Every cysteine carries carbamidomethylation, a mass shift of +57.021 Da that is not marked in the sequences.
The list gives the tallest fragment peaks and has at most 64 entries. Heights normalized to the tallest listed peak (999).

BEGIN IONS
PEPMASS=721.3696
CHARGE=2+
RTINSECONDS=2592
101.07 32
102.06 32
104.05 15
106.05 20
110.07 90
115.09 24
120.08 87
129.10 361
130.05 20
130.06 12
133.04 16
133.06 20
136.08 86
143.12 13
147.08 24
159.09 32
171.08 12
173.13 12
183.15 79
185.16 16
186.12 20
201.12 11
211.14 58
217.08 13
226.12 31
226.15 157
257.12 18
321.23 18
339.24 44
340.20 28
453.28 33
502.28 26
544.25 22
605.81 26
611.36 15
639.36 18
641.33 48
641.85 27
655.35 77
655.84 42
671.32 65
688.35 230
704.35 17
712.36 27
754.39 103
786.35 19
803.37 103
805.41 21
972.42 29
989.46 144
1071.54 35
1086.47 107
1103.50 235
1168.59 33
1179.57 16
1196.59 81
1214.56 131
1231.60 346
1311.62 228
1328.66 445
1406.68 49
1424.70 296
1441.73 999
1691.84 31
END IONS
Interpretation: LPKNWDWRNVN
Confidence in the match: 90%
Modified residues: none
Elemental formula: C66H96N20O17
Error: -1.1 ppm
Bond coverage: 9 of 10
Precursor neutral mass: 1440.725 Da
Interpreted peaks: 133.06: y1; 159.09: imm(W); 183.15: a2; 211.14: b2; 226.15: internal PK; 321.23: b3-H2O; 339.24: b3; 340.20: internal PKN; 453.28: b4; 502.28: y4; 544.25: internal KNWD; 605.81: b9++; 611.36: a5; 639.36: b5; 655.35: b10++; 671.32: y5-NH3; 688.35: y5; 712.36: precursor-H2O++; 754.39: b6; 786.35: y6-NH3; 803.37: y6; 972.42: y7-NH3; 989.46: y7; 1086.47: y8-NH3; 1103.50: y8; 1214.56: y9-NH3; 1231.60: y9; 1311.62: y10-NH3; 1328.66: y10; 1441.73: precursor

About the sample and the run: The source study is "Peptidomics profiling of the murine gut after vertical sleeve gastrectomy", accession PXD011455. The material is from Mus musculus. Recorded for this sample: extract: 80% acetonitrile supernatant, HLB solid phase extraction, reduced and alkylated peptides. Measurement was carried out with no protease digestion. Analysis was carried out on Q Exactive.